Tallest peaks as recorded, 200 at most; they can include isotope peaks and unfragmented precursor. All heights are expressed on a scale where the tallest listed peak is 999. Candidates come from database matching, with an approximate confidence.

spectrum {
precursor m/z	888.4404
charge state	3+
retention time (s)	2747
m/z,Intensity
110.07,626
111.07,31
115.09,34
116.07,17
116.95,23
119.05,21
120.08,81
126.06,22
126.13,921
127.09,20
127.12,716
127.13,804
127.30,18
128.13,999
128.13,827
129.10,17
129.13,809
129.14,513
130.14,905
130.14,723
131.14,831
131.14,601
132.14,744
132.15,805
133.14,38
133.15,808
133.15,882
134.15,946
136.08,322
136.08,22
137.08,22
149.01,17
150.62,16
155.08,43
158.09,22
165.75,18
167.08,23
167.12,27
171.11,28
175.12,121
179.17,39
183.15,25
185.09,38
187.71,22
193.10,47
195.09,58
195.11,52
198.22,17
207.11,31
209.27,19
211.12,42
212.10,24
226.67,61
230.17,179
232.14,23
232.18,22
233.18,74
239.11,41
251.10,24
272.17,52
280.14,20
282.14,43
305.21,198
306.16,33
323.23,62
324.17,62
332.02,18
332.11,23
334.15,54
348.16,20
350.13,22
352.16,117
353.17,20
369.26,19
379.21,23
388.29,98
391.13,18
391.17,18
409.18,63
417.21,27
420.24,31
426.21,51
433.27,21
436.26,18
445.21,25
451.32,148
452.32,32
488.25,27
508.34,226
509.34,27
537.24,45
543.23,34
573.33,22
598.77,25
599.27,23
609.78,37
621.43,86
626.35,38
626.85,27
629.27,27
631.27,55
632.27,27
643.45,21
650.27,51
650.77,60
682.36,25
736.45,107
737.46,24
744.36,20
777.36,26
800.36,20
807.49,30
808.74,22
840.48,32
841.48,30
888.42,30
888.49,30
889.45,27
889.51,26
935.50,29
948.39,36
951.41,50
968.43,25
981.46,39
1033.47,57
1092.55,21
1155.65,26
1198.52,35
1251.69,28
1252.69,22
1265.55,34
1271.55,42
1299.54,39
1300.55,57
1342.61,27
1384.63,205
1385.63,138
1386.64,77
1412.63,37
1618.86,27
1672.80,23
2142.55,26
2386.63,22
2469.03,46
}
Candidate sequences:
  (+42.01)-ATHGQTCARPMCIPPSYADLGK(+304.21) [firm]
Mods: acetylation on the N-terminus and a TMTpro tag on K22
Precursor mass error: +0.1 ppm
Protein: Non-selective voltage-gated ion channel VDAC2 (VDAC2, P45880)
Location: 2-23
Precursor neutral mass: 2662.299 Da
Residues whose order the peaks leave open: A1-H3, T6-R9, P10-M11, P14-Y17
Matched peaks: 110.07 [imm(H)], 111.07 [imm(H) 13C], 126.13 [reporter], 127.12 [reporter], 127.13 [reporter], 128.13 [reporter], 128.13 [reporter], 129.13 [reporter], 129.14 [reporter], 130.14 [reporter], 130.14 [reporter], 131.14 [reporter], 131.14 [reporter], 132.14 [reporter], 132.15 [reporter], 133.14 [reporter], 133.15 [reporter], 133.15 [reporter], 134.15 [reporter], 136.08 [imm(Y)], 137.08 [imm(Y) 13C], 167.08 [PS-H2O internal], 167.12 [PP-CO internal], 171.11 [LG internal], 185.09 [PS internal], 195.09 [HG internal], 195.11 [PP internal], 211.12 [TH-CO internal], 239.11 [TH internal], 251.10 [SY internal], 282.14 [PPS internal], 305.21 [whole tag], 324.17 [a3], 332.11 [PMC internal], 334.15 [b3-H2O], 348.16 [PSY internal], 350.13 [YAD internal], 352.16 [b3], 353.17 [b3 13C], 391.17 [b4-H2O], 409.18 [b4], 445.21 [PPSY internal], 451.32 [y1], 452.32 [y1 13C], 508.34 [y2], 509.34 [y2 13C], 537.24 [b5], 598.77 [b11++], 599.27 [b11++ 13C], 621.43 [y3], 626.35 [y9++], 626.85 [y9++ 13C], 631.27 [PPSYAD internal], 632.27 [PPSYAD internal 13C], 650.27 [b12++], 650.77 [b12++ 13C], 736.45 [y4], 737.46 [y4 13C], 807.49 [y5], 951.41 [b9-NH3], 968.43 [b9], 1251.69 [y9], 1252.69 [y9 13C], 1271.55 [a12], 1299.54 [b12], 1300.55 [b12 13C], 1384.63 [a13], 1385.63 [a13 13C], 1386.64 [a13 13C2], 1412.63 [b13]

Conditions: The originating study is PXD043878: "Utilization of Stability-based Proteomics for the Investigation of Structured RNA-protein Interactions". Organism: Homo sapiens. Sample conditions: strain: LNCaP; material: nuclear lysate. Proteins were digested with trypsin. Run on Orbitrap Exploris 480, fragmented with HCD.